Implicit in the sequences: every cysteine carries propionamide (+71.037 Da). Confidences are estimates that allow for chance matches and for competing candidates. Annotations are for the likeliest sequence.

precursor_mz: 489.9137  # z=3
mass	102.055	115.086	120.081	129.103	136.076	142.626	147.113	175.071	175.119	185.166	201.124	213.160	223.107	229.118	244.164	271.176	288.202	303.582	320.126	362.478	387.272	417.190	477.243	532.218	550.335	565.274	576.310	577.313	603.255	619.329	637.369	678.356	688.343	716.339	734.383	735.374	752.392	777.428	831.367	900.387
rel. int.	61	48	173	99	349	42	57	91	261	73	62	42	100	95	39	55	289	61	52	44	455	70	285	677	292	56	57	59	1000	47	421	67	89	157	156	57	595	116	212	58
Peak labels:
mz,ion
175.12,y1 +R
288.20,y2 +I
387.27,y3 +V
550.34,y4 +Y
637.37,y5 +S
752.39,y6 +D
417.19,b3 +RME
532.22,b4 +D
603.26,b5 +A
716.34,b6 +L
831.37,b7 +D
271.18,y2-NH3
734.38,y6-H2O
900.39,b8-H2O
688.34,a6
185.17,internal VI-CO
201.12,internal LD-CO
213.16,internal VI
229.12,internal LD
102.06,Imm-E
136.08,Imm-Y
Rank 1: RMEDALDSYVIR 99%
Modified residues: none | Chemical formula: C62H102N18O21S | Calculated mass: 1466.7188 Da | Mass error: +0.3 ppm | Protein's organism: Bos taurus | Observed mass: 1466.719 Da

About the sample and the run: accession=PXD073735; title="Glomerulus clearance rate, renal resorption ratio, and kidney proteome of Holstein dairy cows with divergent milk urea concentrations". The biological source of the sample is Bos taurus. Kidney cortex and medulla powder was lysed, separated by SDS-PAGE, and each lane cut into 10 slices for in-gel trypsin digestion. Peptides were run on EASY-nLC 1200 C18 nanoLC with a Q Exactive HF Orbitrap; slice data merged per animal. Recorded for this sample: strain: German Holstein; material: kidney cortex and medulla; medium: total mixed ration, 15% crude protein. Proteins were proteolysed with trypsin. Run on Q Exactive HF.